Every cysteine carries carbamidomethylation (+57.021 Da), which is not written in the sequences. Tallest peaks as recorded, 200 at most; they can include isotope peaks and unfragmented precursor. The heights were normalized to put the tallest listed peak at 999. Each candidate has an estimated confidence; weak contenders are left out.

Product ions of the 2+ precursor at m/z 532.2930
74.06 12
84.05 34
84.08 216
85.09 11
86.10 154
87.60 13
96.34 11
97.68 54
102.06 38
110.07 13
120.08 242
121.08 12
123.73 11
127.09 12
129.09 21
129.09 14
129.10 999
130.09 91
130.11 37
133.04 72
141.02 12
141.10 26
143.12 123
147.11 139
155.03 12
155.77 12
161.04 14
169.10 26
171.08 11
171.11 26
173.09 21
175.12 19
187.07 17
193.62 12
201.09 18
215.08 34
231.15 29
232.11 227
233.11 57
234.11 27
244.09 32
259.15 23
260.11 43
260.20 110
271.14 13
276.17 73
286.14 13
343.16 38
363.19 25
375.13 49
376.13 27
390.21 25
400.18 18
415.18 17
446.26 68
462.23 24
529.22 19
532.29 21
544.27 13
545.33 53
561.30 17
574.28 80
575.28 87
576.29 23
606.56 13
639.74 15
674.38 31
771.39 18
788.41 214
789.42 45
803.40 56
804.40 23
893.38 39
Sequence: FKNEVGEIK (0.99)
Mods: none
Molecular formula: C48H78N12O15
Calculated mass: 1062.5710 Da
Bonds covered: 6 of 8
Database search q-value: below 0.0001
Protein: Large ribosomal subunit protein uL23m (LtaPh_2509400, A0A640KI00)
Location: 209-217
Taxon: Leishmania tarentolae
Residues whose order the peaks leave open: F1-K2, G6-E7
Peak assignments: 84.05 E-H2O immonium, 84.08 K-NH3 immonium, 85.09 K-NH3 immonium M+1, 86.10 L/I immonium, 102.06 E immonium, 120.08 F immonium, 121.08 F immonium M+1, 129.10 y1-H2O, 130.09 y1-NH3, 130.11 y1-H2O M+1, 147.11 y1, 259.15 b2-NH3, 260.20 y2, 276.17 b2, 286.14 internal EVG, 343.16 internal NEV, 390.21 b3, 400.18 internal NEVG, 415.18 internal EVGE, 446.26 y4, 545.33 y5, 674.38 y6, 771.39 y7-NH3, 788.41 y7, 789.42 y7 M+1

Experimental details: Species listed for the study: Leishmania tarentolae and Trypanosoma cruzi cruzi. Protein digestion was performed with trypsin. The mass spectrometer used was Q Exactive, with HCD as the fragmentation method.